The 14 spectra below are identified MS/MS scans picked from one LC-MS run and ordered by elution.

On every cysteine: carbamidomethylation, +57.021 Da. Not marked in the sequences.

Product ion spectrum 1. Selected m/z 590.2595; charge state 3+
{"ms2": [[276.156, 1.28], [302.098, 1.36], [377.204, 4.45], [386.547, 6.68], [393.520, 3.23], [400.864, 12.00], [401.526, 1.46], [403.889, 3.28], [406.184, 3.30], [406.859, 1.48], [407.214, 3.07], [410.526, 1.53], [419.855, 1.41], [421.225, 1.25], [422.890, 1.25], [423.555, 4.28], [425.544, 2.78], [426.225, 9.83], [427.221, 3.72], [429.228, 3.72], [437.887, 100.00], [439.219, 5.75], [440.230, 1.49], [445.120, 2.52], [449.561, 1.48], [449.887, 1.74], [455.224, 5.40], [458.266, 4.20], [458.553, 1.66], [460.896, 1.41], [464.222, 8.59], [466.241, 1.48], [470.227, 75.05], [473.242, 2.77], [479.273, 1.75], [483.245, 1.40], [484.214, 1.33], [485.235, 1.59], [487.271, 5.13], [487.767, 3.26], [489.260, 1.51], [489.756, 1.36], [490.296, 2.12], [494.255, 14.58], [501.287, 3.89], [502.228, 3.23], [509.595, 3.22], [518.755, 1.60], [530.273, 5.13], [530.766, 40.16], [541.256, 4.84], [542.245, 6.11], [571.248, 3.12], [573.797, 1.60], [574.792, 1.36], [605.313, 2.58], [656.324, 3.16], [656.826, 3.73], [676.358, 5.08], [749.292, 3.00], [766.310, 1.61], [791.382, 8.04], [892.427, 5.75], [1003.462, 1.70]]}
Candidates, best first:
* KGDNSSCQTDADLTEK - 90%
Intensity explained: 10%; Bonds covered: 9 of 15; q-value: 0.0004; Neutral mass: 1767.757 Da
Assignments: 276.156 [y2] | 377.204 [y3] | 484.214 [b5-H2O] | 490.296 [y4] | 502.228 [b5] | 571.248 [b6-H2O] | 605.313 [y5] | 676.358 [y6] | 749.292 [b7] | 791.382 [y7] | 892.427 [y8] | 1003.462 [y9-NH3]

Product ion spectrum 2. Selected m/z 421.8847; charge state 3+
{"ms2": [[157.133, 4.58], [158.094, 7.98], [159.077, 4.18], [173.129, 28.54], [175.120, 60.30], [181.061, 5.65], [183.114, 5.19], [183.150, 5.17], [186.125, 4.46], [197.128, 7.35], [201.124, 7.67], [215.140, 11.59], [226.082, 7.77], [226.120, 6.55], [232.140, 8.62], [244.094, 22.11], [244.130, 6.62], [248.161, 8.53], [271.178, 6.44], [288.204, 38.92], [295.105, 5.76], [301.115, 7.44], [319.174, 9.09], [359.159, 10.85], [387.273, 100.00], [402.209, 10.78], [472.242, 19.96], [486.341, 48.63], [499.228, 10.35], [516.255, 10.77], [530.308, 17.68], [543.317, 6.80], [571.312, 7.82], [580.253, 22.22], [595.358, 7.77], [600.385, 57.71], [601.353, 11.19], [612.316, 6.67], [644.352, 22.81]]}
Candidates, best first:
* DKDIVINM(+15.99)SGR - 99%
Intensity explained: 29%; Bonds covered: 8 of 10; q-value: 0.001; Neutral mass: 1262.632 Da
Assignments: 158.094 [y1-NH3] | 175.120 [y1] | 226.120 [b2-H2O] | 232.140 [y2] | 244.130 [b2] | 319.174 [y3] | 359.159 [b3] | 402.209 [y4-CH4SO] | 472.242 [b4] | 516.255 [y5-CH4SO] | 543.317 [a5] | 571.312 [b5] | 580.253 [y5]

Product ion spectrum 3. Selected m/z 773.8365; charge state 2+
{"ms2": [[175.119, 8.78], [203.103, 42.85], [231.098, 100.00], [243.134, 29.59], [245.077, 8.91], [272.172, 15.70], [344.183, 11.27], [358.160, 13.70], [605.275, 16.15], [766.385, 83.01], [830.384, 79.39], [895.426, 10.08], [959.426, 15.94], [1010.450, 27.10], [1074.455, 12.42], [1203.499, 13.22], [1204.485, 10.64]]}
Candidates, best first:
* TEIEDEPQGPM(+15.99)ER - 99%
Intensity explained: 95%; Bonds covered: 7 of 12; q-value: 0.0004; Neutral mass: 1545.658 Da
Assignments: 175.119 [y1] | 203.103 [a2] | 231.098 [b2] | 243.134 [internal EI] | 245.077 [internal ED] | 344.183 [b3] | 358.160 [y6-H2O++] | 605.275 [y5] | 766.385 [y7-CH4SO] | 830.384 [y7] | 895.426 [y8-CH4SO] | 959.426 [y8] | 1010.450 [y9-CH4SO] | 1074.455 [y9] | 1203.499 [y10]

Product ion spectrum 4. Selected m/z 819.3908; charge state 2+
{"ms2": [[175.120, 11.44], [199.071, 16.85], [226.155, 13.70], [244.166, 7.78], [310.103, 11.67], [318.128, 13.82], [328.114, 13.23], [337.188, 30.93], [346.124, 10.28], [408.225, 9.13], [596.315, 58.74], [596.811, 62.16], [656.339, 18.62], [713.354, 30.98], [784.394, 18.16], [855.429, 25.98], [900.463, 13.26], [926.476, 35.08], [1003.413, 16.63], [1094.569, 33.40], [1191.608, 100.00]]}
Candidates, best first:
* (+42.01)-SSETPPAAAAGPSPAER - 99%
Intensity explained: 89%; Bonds covered: 9 of 16; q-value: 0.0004; Neutral mass: 1636.767 Da
Assignments: 175.120 [y1] | 199.071 [b2-H2O] | 318.128 [a3] | 328.114 [b3-H2O] | 337.188 [internal PPAA] | 346.124 [b3] | 408.225 [internal PPAAA] | 596.315 [y13++] | 596.811 [y13++ M+1] | 656.339 [y6] | 713.354 [y7] | 784.394 [y8] | 855.429 [y9] | 926.476 [y10] | 1094.569 [y12] | 1191.608 [y13]

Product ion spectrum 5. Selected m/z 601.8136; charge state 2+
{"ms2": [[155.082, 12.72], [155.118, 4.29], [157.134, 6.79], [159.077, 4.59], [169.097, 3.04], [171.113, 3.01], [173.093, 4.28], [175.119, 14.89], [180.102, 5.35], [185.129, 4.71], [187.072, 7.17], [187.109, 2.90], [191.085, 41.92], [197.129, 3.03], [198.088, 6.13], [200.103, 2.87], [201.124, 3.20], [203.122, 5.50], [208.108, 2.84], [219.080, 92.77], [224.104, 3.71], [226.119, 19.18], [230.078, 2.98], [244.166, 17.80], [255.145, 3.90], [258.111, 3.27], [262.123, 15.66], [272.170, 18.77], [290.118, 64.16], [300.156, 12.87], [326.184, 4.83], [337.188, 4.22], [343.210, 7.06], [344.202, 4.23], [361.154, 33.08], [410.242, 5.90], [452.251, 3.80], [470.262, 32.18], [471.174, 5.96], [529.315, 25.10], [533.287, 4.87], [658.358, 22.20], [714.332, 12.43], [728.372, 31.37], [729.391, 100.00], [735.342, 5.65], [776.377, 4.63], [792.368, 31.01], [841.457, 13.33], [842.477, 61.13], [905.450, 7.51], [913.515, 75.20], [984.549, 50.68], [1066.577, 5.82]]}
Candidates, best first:
* M(+15.99)AAAIAESVAPR - 99%
Intensity explained: 73%; Bonds covered: 9 of 11; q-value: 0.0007; Neutral mass: 1201.613 Da
Assignments: 155.082 [b2-CH4SO] | 157.134 [internal AI-CO] | 169.097 [internal AP] | 171.113 [internal VA] | 175.119 [y1] | 185.129 [internal AI] | 187.109 [internal SV] | 191.085 [a2] | 219.080 [b2] | 226.119 [b3-CH4SO] | 255.145 [y2-NH3] | 262.123 [a3] | 272.170 [y2] | 290.118 [b3] | 326.184 [y3-NH3] | 343.210 [y3] | 361.154 [b4] | 410.242 [b5-CH4SO] | 529.315 [y5] | 658.358 [y6] | 729.391 [y7] | 842.477 [y8] | 913.515 [y9] | 984.549 [y10]

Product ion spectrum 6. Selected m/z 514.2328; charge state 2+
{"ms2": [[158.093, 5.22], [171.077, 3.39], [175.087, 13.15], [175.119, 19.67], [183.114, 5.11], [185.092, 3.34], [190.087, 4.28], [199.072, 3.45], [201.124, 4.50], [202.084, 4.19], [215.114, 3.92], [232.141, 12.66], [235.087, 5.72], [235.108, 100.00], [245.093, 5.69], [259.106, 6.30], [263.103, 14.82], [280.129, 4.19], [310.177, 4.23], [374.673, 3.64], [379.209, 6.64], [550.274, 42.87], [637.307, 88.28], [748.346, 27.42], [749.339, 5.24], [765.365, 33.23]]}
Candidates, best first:
* DFQSGNFGR - 99%
Intensity explained: 80%; Bonds covered: 6 of 8; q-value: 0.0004; Neutral mass: 1026.451 Da
Assignments: 158.093 [y1-NH3] | 175.119 [y1] | 215.114 [y2-NH3] | 232.141 [y2] | 235.108 [a2] | 245.093 [b2-H2O] | 259.106 [internal SGN] | 263.103 [b2] | 374.673 [y7-NH3++] | 379.209 [y3] | 550.274 [y5] | 637.307 [y6] | 765.365 [y7]

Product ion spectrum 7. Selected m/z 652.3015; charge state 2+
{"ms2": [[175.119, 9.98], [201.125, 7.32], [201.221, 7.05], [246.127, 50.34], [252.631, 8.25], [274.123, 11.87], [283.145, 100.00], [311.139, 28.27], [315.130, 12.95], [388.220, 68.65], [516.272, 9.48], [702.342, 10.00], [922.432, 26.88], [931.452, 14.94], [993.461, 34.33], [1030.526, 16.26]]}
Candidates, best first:
* FYAGYGEGAPSGK - 90%
Intensity explained: 70%; Bonds covered: 5 of 12; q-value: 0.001; Neutral mass: 1302.588 Da
Assignments: 283.145 [a2] | 311.139 [b2] | 315.130 [internal GEGA] | 388.220 [y4] | 516.272 [y6] | 702.342 [y8] | 922.432 [y10] | 993.461 [y11]

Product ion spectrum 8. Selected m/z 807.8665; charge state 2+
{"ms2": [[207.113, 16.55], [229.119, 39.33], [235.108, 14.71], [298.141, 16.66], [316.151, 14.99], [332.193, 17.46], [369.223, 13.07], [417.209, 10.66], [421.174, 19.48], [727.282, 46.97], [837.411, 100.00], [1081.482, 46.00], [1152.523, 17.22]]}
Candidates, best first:
* IDSFADEPSSAYGQK - 90%
Intensity explained: 81%; Bonds covered: 6 of 14; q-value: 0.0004; Neutral mass: 1613.718 Da
Assignments: 207.113 [internal SF-CO] | 229.119 [b2] | 235.108 [internal SF] | 298.141 [b3-H2O] | 316.151 [b3] | 332.193 [y3] | 421.174 [internal DSFA] | 837.411 [y8] | 1081.482 [y10] | 1152.523 [y11]

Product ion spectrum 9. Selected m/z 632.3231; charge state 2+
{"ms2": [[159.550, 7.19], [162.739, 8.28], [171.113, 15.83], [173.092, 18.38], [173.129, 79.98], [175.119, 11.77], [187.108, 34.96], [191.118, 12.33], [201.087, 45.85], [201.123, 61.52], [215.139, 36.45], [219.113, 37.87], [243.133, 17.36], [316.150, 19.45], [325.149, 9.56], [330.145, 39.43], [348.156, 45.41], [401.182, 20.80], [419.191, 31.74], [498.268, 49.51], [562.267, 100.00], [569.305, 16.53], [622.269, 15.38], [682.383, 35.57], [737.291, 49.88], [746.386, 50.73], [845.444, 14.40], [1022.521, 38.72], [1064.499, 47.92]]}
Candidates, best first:
* EAFAVIAPNM(+15.99)GK - 90%
Intensity explained: 55%; Bonds covered: 5 of 11; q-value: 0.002; Neutral mass: 1262.632 Da
Assignments: 171.113 [internal AV] | 173.092 [a2] | 187.108 [y2-NH3] | 191.118 [internal AF-CO] | 201.087 [b2] | 219.113 [internal AF] | 330.145 [b3-H2O] | 348.156 [b3] | 401.182 [b4-H2O] | 419.191 [b4] | 498.268 [y5-CH4SO] | 562.267 [y5] | 569.305 [y6-CH4SO] | 746.386 [y7] | 845.444 [y8]

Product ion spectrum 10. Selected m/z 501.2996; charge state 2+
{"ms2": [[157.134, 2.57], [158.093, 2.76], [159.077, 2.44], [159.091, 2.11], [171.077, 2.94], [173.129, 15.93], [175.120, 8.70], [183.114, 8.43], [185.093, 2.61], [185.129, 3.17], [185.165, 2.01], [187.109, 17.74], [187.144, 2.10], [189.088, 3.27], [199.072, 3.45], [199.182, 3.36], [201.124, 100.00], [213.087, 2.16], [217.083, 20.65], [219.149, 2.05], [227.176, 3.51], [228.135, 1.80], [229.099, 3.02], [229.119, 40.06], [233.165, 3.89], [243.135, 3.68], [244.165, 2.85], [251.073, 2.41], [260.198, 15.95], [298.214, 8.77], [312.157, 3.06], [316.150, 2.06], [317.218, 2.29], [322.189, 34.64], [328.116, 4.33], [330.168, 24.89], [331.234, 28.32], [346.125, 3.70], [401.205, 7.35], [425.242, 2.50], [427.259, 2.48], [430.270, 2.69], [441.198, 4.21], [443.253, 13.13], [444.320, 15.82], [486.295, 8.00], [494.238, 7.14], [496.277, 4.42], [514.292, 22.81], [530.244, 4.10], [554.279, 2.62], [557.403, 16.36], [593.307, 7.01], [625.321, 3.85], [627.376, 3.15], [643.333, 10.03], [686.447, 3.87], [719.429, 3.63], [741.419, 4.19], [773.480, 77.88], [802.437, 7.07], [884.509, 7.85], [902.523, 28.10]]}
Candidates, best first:
* VESELLAIK - 99%
Intensity explained: 66%; Bonds covered: 7 of 8; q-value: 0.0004; Neutral mass: 1000.585 Da
Assignments: 157.134 [internal LA-CO] | 185.129 [internal LA] | 189.088 [internal ES-CO] | 199.072 [internal ES-H2O] | 199.182 [internal LL-CO] | 201.124 [a2] | 217.083 [internal ES] | 227.176 [internal LL] | 229.119 [b2] | 243.135 [internal EL] | 260.198 [y2] | 298.214 [internal LLA] | 312.157 [internal SEL-H2O] | 316.150 [b3] | 328.116 [internal ESE-H2O] | 330.168 [internal SEL] | 331.234 [y3] | 346.125 [internal ESE] | 427.259 [internal ELLA] | 443.253 [y8-NH3++] | 444.320 [y4] | 557.403 [y5] | 686.447 [y6] | 773.480 [y7] | 884.509 [y8-H2O] | 902.523 [y8]

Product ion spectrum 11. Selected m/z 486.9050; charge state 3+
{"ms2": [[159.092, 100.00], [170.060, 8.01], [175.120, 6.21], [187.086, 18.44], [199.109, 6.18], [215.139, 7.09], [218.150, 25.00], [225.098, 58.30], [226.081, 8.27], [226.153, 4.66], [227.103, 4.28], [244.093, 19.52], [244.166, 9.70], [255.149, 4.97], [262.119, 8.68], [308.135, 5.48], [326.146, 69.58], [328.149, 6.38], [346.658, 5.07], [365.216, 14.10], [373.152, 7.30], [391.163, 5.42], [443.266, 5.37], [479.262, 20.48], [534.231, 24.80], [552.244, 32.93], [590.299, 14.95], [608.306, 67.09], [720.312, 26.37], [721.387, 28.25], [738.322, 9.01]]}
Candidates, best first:
* SHTPEWLENFAK - 99%
Intensity explained: 89%; Bonds covered: 8 of 11; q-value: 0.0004; Neutral mass: 1457.693 Da
Assignments: 159.092 [imm. W] | 199.109 [internal TP] | 218.150 [y2] | 225.098 [b2] | 226.081 [internal EN-H2O] | 227.103 [internal PE] | 244.093 [internal EN] | 262.119 [internal NF] | 308.135 [b3-H2O] | 326.146 [b3] | 328.149 [internal TPE] | 365.216 [y3] | 373.152 [internal ENF-H2O] | 391.163 [internal ENF] | 479.262 [y4] | 534.231 [b5-H2O] | 552.244 [b5] | 590.299 [y5-H2O] | 608.306 [y5] | 720.312 [b6-H2O] | 721.387 [y6] | 738.322 [b6]

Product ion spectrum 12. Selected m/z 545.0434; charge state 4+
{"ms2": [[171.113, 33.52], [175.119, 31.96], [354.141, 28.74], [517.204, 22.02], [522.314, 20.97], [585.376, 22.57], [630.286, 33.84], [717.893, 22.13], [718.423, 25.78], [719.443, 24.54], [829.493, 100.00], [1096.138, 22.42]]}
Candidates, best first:
* DTHYLIGSAVGPHPFPTIVR - 90%
Intensity explained: 76%; Bonds covered: 7 of 19; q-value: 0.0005; Neutral mass: 2176.144 Da
Assignments: 171.113 [internal IG] | 175.119 [y1] | 354.141 [b3] | 517.204 [b4] | 585.376 [y5] | 630.286 [b5] | 717.893 [y14++] | 829.493 [y7]

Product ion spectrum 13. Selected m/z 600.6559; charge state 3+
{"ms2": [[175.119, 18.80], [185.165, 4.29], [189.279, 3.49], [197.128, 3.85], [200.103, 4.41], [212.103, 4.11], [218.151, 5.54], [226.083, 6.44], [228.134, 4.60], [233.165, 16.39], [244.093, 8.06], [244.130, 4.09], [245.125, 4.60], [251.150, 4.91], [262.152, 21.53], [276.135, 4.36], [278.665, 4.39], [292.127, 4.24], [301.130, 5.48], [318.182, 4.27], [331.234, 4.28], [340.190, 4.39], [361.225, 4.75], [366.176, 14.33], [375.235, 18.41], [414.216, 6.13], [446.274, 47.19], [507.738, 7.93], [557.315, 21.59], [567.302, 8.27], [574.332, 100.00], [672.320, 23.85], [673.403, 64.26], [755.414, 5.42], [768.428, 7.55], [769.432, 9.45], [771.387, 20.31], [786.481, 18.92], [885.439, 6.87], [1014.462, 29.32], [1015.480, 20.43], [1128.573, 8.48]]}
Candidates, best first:
* KDELGEVNELVQAISR - 99%
Intensity explained: 74%; Bonds covered: 11 of 15; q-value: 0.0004; Neutral mass: 1798.946 Da
Assignments: 175.119 [y1] | 200.103 [internal QA] | 226.083 [internal NE-H2O] | 228.134 [internal VQ] | 244.093 [internal NE] | 244.130 [b2] | 245.125 [y2-NH3] | 262.152 [y2] | 278.665 [y5-H2O++] | 375.235 [y3] | 446.274 [y4] | 507.738 [b9++] | 557.315 [y5-NH3] | 574.332 [y5] | 672.320 [b6] | 673.403 [y6] | 771.387 [b7] | 786.481 [y7] | 885.439 [b8] | 1014.462 [b9]

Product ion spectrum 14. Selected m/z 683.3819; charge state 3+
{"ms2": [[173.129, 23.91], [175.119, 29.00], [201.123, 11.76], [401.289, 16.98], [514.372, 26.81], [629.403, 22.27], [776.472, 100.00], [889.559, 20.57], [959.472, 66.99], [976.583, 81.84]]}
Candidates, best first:
* ATSDKVDELLSIFDLILR - 90%
Intensity explained: 100%; Bonds covered: 8 of 17; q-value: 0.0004; Neutral mass: 2047.124 Da
Assignments: 173.129 [internal LS-CO] | 175.119 [y1] | 201.123 [internal LS] | 401.289 [y3] | 514.372 [y4] | 629.403 [y5] | 776.472 [y6] | 889.559 [y7] | 959.472 [b9] | 976.583 [y8]

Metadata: Log-phase biomass pooled from duplicate cultures; SDS/HEPES lysis, DTT/iodoacetamide, magnetic bead (SP3-like) cleanup, overnight trypsin digestion; reverse-phase LC-MS/MS on a Q Exactive, technical triplicate injections, spectral counting. Recorded for this sample: organism: Thalassiosira pseudonana; strain: CCMP1335; material: whole cells; treatment: cobalt added (no zinc); time: log phase; medium: EDTA-buffered trace metal seawater medium. The peptides result from digestion with trypsin. Source instrument: Q Exactive.